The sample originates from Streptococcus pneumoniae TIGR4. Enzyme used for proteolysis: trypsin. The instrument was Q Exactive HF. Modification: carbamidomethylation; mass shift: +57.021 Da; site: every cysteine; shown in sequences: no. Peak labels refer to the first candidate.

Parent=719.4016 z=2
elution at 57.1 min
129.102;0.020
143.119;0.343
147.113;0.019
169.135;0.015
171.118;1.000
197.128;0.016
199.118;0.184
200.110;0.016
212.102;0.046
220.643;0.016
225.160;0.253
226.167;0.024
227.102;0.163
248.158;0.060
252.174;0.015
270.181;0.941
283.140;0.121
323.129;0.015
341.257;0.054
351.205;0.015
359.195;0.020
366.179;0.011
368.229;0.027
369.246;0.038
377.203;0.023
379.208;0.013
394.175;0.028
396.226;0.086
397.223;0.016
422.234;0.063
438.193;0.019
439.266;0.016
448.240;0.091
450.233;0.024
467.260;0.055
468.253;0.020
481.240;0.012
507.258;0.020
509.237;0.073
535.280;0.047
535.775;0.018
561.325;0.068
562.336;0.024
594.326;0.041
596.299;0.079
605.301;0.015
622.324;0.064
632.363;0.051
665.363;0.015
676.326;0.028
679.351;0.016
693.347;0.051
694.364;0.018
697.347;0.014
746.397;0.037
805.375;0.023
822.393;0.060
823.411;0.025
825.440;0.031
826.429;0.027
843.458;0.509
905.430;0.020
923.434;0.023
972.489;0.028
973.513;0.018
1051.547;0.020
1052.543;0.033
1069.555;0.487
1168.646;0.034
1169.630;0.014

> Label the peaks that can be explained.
[(147.113, "y1 +K"), (248.158, "y2 +T"), (377.203, "y3 +E"), (448.240, "y4 +A"), (561.325, "y5 +L"), (632.363, "y6 +A"), (746.397, "y7 +N"), (843.458, "y8 +P"), (422.234, "y8²⁺"), (972.489, "y9 +E"), (1069.555, "y10 +P"), (535.280, "y10²⁺"), (270.181, "b3 +AVV"), (369.246, "b4 +V"), (129.102, "y1-H2O"), (359.195, "y3-H2O"), (825.440, "y8-H2O"), (826.429, "y8-NH3"), (1051.547, "y10-H2O"), (1052.543, "y10-NH3"), (252.174, "b3-H2O"), (143.119, "a2"), (341.257, "a4"), (169.135, "internal-VP-CO"), (197.128, "internal-VP"), (212.102, "internal-PN"), (227.102, "internal-PE"), (283.140, "internal-PNA"), (396.226, "internal-PNAL"), (467.260, "internal-PNALA"), (509.237, "internal-PEPNA"), (622.324, "internal-PEPNAL")]

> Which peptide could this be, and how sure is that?
AVVVPEPNALAETK
Estimated confidence: high
Runners-up: none close

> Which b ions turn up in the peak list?
b3 and b4.

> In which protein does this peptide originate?
Pneumococcal surface protein A (pspA, A0A0H2UMZ8), residues 156 to 169.